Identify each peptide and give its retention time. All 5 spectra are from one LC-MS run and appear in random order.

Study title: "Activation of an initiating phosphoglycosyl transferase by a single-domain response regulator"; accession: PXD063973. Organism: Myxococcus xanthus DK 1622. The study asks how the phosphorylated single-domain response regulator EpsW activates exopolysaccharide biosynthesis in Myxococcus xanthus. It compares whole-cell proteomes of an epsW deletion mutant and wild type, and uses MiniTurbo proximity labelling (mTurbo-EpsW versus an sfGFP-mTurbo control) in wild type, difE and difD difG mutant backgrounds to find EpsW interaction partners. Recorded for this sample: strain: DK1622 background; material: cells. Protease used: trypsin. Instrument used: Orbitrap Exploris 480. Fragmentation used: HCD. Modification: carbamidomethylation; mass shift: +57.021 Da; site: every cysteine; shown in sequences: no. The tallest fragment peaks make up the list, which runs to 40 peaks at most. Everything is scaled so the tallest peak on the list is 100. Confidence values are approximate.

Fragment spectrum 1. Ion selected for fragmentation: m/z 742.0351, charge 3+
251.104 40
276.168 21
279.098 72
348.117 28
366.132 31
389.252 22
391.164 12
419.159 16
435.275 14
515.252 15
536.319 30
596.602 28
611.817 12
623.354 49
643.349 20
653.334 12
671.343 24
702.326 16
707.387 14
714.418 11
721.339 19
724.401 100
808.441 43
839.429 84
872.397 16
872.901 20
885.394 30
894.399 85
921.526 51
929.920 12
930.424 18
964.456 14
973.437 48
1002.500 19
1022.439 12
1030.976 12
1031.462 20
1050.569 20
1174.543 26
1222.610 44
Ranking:
#1 ILAHPEFIEGDYDTSFLTR - firm
Peaks accounted for: 251.104 [internal DY-CO], 276.168 [y2], 279.098 [internal DY], 389.252 [y3], 435.275 [b4], 536.319 [y4], 611.817 [b11++], 623.354 [y5], 724.401 [y6], 808.441 [b7], 839.429 [y7], 921.526 [b8], 1002.500 [y8], 1050.569 [b9], 1174.543 [y10], 1222.610 [b11]
tR = 30.1 min

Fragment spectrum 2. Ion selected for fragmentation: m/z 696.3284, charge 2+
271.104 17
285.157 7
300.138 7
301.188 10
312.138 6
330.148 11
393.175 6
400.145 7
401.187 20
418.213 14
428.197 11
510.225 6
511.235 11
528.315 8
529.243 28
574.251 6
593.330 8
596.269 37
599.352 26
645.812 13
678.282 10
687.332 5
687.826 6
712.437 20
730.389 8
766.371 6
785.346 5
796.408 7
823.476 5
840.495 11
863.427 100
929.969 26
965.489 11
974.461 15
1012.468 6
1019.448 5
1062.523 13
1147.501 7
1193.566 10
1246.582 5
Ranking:
#1 TPMAQPGLPVEHD - good
Peaks accounted for: 271.104 [y2], 300.138 [internal PMA], 312.138 [b3-H2O], 330.148 [b3], 400.145 [y3], 401.187 [b4], 428.197 [internal PMAQ], 511.235 [b5-H2O], 529.243 [b5], 593.330 [internal PGLPVE], 596.269 [y5], 645.812 [y12++], 687.332 [precursor-H2O++], 687.826 [precursor-NH3++], 766.371 [y7], 796.408 [b8], 863.427 [y8], 974.461 [y9-NH3], 1062.523 [y10], 1193.566 [y11]
tR = 20.6 min

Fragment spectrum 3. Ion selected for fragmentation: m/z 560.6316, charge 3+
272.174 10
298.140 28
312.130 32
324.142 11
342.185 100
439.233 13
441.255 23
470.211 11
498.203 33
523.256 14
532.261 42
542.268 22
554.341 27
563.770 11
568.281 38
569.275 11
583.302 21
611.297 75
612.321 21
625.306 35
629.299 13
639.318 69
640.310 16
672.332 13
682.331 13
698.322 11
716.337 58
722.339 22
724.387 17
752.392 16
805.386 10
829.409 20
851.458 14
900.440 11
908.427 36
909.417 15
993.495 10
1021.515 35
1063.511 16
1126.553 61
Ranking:
#1 VLPMLPEALSSHWLS - firm
Peaks accounted for: 298.140 [internal PEA], 312.130 [internal SSH], 342.185 [internal LPM], 439.233 [internal PMLP], 441.255 [b4], 498.203 [internal SSHW], 542.268 [y4], 554.341 [b5], 563.770 [y10++], 611.297 [y5-H2O], 629.299 [y5], 698.322 [y6-H2O], 716.337 [y6], 829.409 [y7], 851.458 [b8], 900.440 [y8], 1126.553 [y10]
tR = 39.8 min

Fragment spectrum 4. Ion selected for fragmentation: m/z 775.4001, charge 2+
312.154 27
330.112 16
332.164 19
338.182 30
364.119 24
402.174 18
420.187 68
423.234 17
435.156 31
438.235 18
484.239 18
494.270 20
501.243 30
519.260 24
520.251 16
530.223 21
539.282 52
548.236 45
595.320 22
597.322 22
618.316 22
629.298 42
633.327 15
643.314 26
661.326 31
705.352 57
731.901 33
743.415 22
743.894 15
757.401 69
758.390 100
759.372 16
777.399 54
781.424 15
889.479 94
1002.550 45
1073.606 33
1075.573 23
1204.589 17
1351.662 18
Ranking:
#1 LSEM(+15.99)ALLASVVHTY - firm
Peaks accounted for: 312.154 [b3-H2O], 332.164 [internal M(+15.99)AL], 338.182 [internal VHT], 364.119 [internal SEM(+15.99)], 402.174 [y3-H2O], 420.187 [y3], 423.234 [internal SVVH], 435.156 [internal SEM(+15.99)A], 484.239 [b5-CH4SO], 501.243 [y4-H2O], 519.260 [y4], 530.223 [b5-H2O], 548.236 [b5], 597.322 [b6-CH4SO], 618.316 [y5], 633.327 [a6], 643.314 [b6-H2O], 661.326 [b6], 705.352 [y6], 758.390 [y7-H2O], 889.479 [y8], 1002.550 [y9], 1073.606 [y10]
tR = 34.0 min

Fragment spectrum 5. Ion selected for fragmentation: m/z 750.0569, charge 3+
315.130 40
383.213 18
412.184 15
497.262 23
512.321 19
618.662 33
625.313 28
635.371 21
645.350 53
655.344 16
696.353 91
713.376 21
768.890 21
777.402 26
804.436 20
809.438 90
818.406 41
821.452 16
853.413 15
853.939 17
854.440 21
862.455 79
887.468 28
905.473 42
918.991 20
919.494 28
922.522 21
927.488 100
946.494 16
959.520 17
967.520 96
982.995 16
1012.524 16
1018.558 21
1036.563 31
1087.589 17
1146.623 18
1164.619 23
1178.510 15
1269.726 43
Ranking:
#1 AENPLGLQNFQNIIAQNHAR - firm
Peaks accounted for: 315.130 [b3], 383.213 [y3], 412.184 [b4], 497.262 [y4], 625.313 [y5], 645.350 [y17+++], 696.353 [y6], 713.376 [y12++], 768.890 [y13-NH3++], 777.402 [y13++], 809.438 [y7], 853.939 [y15-NH3++], 854.440 [y15-NH3++ 13C], 862.455 [y15++], 918.991 [y16++], 919.494 [y16++ 13C], 922.522 [y8], 967.520 [y17++], 1036.563 [y9], 1164.619 [y10]
tR = 30.5 min